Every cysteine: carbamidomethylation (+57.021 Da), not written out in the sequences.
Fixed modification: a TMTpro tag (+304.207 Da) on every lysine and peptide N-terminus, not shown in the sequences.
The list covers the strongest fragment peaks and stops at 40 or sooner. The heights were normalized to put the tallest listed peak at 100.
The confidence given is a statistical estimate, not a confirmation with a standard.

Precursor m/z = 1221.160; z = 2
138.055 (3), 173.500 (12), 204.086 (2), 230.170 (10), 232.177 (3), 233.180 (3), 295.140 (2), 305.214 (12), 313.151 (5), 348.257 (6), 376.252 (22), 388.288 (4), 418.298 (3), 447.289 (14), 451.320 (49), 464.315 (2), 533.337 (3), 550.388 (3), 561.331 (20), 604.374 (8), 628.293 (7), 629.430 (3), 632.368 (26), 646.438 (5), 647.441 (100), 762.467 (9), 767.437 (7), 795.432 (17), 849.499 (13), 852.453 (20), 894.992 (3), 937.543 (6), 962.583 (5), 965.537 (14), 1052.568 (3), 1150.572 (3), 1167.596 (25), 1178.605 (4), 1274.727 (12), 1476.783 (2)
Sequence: AANAYGISDPSQISDPVK, 99%
Mods: only the fixed ones | Cleavages seen: 15 of 17 | From protein: Roundabout homolog 1 (Robo1, O55005) | Observed mass: 2440.305 Da
What each peak is: 647.441 is y3, 451.320 is y1, 632.368 is b4, 1167.596 is b9, 376.252 is b1, 561.331 is b3, 852.453 is b6, 795.432 is b5, 965.537 is b7, 447.289 is b2, 849.499 is y5, 1274.727 is y9, 305.214 is cleaved tag, 762.467 is y4, 604.374 is a4, 767.437 is a5, 628.293 is int(PSQISD), 348.257 is a1, 937.543 is a7, 313.151 is int(PSQ), 962.583 is y6, 550.388 is y2, 1052.568 is b8, 533.337 is a3, 1150.572 is b9-NH3, 629.430 is y3-H2O, 1476.783 is y11, 295.140 is int(PSQ-H2O)

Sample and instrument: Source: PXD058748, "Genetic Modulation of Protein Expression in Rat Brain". Species: Rattus norvegicus. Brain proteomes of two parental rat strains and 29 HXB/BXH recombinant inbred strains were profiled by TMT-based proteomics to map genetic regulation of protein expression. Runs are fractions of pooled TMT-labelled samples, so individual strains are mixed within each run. The sample: material: whole brain. Proteins were proteolysed with trypsin. The measurements used Orbitrap Fusion as the mass spectrometer and HCD for fragmentation.